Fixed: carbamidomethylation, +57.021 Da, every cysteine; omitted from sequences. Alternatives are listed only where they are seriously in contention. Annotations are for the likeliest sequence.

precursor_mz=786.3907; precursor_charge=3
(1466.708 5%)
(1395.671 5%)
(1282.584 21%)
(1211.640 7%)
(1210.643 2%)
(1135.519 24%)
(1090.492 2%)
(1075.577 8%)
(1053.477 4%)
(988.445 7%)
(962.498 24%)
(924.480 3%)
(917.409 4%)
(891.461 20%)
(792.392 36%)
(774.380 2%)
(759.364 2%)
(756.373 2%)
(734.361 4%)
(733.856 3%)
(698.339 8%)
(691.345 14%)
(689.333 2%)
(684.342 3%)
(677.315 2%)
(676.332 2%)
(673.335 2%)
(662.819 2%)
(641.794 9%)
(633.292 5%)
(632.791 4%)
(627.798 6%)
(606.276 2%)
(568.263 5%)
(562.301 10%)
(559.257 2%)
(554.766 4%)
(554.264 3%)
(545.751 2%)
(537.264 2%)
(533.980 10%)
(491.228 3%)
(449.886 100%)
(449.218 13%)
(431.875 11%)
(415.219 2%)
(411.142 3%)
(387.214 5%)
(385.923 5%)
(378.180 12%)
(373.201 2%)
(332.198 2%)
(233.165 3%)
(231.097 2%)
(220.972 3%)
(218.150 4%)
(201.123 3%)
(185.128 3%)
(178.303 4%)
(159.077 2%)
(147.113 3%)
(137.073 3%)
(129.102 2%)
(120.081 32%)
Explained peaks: 147.113 y1 +K, 218.150 y2 +A, 378.180 y3 +C, 449.218 y4 +A, 562.301 y5 +L, 691.345 y6 +E, 792.392 y7 +T, 891.461 y8 +V, 962.498 y9 +A, 1075.577 y10 +L, 673.335 b7, 917.409 b9 +ED, 988.445 b10 +A, 1135.519 b11 +F, 568.263 b11++, 1282.584 b12 +F, 641.794 b12++, 1395.671 b13 +L, 698.339 b13++, 1466.708 b14 +A, 733.856 b14++, 129.102 y1-H2O, 201.123 y2-NH3, 774.380 y7-H2O, 559.257 b11-H2O++, 632.791 b12-H2O++, 689.333 b13-H2O++, 185.128 int(LA), 231.097 int(TE), 332.198 int(FLA), 415.219 int(TELA), 120.081 imm F, 633.292 b12-H2O++ isotope, 734.361 b14++ isotope
Match: AGSFGPREDAFFLAVTELACAK
Probability correct: 0.99
PTMs: only the fixed ones
Elemental formula: C106H161N27O32S
Theoretical neutral mass: 2356.1522 Da
Mass error: -0.8 ppm
From protein: Acetyl-CoA carboxylase 1 (ACC1, Q38970)
Location: 1606-1627
Species: Arabidopsis thaliana
Neutral mass: 2356.150 Da
Order not fixed by the main ion series: A1-R7, E8-D9

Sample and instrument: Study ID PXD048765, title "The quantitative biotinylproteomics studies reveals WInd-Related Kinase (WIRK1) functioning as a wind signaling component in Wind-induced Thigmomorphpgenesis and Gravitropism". Sample: Arabidopsis thaliana. MS used: Orbitrap Fusion Lumos.